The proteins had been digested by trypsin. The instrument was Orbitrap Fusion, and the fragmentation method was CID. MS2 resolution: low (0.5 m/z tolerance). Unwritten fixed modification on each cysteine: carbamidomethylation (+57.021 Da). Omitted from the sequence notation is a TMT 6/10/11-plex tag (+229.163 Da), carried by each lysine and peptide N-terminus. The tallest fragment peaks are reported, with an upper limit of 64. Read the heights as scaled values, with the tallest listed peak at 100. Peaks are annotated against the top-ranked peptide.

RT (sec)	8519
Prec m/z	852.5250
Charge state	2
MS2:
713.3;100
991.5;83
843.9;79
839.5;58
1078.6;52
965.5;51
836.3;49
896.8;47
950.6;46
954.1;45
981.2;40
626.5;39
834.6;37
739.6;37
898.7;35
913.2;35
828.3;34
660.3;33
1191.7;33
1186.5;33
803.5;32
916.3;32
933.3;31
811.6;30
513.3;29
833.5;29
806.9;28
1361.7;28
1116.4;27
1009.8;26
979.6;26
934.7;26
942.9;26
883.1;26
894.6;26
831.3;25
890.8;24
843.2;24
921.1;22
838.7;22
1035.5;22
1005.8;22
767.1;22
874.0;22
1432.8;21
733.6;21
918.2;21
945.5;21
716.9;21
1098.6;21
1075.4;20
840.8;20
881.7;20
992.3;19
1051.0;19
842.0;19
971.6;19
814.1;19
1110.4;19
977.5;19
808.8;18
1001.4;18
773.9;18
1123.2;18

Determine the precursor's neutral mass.
1703.035 Da, which is the difference m/z − 1.00728 multiplied by 2.

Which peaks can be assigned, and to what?
713.3 is y6 | 828.3 is y7 +D | 965.5 is y8 +H | 1078.6 is y9 +L | 1191.7 is y10 +L | 1361.7 is y12 +GL | 739.6 is b5 | 991.5 is b7 +HD | 1432.8 is b11 | 716.9 is b11 2+ | 513.3 is y4 or b3 | 626.5 is b4 or y5

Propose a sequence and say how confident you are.
LGLLLHDSIQIPR
Est. probability: 99%
Could also be: none

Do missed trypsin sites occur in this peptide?
The peptide contains none.

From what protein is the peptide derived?
Dystrophin (DMD, P11532), residues 3234 to 3246.